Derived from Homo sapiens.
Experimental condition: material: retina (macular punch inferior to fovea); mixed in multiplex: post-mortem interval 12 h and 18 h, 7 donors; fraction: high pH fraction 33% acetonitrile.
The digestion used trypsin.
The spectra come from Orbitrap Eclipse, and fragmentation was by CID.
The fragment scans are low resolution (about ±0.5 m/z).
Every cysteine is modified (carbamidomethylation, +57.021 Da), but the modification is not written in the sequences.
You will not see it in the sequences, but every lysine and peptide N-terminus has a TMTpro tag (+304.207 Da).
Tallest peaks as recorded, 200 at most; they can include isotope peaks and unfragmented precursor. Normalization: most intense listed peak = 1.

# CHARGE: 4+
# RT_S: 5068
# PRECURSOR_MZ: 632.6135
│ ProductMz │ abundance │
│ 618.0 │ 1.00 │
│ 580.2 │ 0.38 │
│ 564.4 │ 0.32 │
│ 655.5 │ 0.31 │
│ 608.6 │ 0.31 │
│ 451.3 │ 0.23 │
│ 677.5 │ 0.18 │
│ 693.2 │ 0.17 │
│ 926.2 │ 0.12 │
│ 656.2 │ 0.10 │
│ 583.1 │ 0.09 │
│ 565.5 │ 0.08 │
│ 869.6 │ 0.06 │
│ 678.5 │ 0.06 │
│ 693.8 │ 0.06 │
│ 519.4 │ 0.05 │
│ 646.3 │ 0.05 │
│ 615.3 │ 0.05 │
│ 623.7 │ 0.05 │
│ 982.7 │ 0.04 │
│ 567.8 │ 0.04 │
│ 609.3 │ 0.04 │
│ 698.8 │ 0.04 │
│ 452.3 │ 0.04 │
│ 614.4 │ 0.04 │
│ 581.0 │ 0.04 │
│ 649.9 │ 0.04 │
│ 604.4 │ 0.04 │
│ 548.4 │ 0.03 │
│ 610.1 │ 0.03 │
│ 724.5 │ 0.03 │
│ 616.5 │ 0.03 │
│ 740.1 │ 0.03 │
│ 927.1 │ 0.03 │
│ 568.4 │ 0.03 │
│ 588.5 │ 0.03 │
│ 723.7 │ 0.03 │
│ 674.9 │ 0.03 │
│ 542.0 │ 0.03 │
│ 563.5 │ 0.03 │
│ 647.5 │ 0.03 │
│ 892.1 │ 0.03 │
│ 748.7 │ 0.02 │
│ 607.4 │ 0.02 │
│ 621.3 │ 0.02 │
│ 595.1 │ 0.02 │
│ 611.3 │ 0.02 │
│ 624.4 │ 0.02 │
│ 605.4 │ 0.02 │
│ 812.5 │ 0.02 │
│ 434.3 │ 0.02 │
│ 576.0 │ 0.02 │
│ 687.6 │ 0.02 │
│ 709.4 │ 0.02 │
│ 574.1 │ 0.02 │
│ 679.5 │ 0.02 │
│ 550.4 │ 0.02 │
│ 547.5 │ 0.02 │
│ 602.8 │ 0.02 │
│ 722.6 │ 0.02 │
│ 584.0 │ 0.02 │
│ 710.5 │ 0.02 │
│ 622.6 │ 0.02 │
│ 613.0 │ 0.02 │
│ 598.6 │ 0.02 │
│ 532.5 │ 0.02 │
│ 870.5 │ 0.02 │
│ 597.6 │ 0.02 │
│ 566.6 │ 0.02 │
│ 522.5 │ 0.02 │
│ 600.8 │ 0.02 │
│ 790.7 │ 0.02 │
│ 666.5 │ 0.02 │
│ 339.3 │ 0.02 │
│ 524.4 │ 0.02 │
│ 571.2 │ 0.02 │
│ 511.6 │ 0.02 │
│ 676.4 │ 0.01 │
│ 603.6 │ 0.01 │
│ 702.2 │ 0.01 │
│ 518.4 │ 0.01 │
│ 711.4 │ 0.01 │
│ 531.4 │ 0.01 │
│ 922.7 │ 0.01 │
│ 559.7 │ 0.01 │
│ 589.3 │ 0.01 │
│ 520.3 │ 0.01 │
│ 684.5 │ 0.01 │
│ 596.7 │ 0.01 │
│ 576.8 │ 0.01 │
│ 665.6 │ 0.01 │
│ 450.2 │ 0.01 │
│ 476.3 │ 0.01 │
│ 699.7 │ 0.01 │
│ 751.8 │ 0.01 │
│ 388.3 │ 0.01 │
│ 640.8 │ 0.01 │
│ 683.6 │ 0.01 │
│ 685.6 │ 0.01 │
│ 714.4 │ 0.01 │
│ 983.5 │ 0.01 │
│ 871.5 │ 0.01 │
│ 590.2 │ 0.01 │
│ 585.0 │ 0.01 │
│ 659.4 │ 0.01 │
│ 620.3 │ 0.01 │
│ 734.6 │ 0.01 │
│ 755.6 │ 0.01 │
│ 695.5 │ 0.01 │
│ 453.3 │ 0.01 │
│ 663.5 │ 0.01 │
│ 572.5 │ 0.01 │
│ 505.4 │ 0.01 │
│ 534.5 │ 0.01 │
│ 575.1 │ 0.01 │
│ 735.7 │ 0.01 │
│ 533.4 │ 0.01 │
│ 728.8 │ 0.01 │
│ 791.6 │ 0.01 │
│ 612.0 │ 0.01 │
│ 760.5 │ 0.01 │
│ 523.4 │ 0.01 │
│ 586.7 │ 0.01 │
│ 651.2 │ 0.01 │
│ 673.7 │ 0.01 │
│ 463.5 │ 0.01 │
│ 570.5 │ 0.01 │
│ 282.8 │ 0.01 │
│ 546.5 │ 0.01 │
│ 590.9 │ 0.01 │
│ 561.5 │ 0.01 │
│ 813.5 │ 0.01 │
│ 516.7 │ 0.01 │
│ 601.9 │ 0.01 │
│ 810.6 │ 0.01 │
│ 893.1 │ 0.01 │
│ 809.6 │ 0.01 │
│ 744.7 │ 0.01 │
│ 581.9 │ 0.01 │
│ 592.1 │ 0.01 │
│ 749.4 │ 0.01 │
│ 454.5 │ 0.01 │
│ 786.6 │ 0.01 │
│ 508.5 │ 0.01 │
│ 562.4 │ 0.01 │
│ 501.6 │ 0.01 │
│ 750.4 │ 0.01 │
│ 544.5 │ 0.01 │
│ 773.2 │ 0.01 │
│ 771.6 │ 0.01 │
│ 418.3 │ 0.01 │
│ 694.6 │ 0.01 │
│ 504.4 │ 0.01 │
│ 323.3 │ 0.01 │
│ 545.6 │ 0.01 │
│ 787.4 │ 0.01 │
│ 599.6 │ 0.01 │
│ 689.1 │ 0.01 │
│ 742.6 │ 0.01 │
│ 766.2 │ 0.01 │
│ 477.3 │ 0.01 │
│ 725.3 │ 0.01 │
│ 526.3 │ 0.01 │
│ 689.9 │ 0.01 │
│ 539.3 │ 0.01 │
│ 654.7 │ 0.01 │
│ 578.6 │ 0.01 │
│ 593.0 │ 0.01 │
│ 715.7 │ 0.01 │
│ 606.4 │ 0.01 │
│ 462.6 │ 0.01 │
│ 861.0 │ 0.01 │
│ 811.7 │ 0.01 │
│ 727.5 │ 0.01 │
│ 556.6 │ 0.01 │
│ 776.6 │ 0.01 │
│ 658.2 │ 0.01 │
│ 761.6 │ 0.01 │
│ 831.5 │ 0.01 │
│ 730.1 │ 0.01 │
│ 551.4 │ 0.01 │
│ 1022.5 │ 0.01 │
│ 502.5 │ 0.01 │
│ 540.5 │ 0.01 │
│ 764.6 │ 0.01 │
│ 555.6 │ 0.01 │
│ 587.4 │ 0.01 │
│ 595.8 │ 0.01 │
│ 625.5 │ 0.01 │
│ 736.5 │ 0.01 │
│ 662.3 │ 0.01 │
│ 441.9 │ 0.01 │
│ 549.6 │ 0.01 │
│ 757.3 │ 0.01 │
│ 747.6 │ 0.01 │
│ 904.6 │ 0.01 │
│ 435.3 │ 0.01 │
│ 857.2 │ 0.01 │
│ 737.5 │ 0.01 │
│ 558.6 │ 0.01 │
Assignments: {"451.3": "y1", "452.3": "y1 M+1", "519.4": "a2", "564.4": "y2", "565.5": "y2 M+1", "580.2": "b12^3", "618.0": "y8^2", "655.5": "b14^3", "656.2": "a3", "677.5": "y3", "678.5": "y3 M+1", "926.2": "b13^2"}
Interpretation: ELHPFDLHAMQNIILK
Match confidence: very strong, 99%
Mods: only the fixed ones | Molecular formula: C104[13C]14H189N25[15N]4O29S | Share of listed intensity explained: 45% | Protein: Nesprin-2 (SYNE2, Q8WXH0) | Protein positions: 1288-1303 | Taxon: Homo sapiens | Neutral mass: 2526.425 Da | Residues the ladder does not order: E1-H8, A9-N12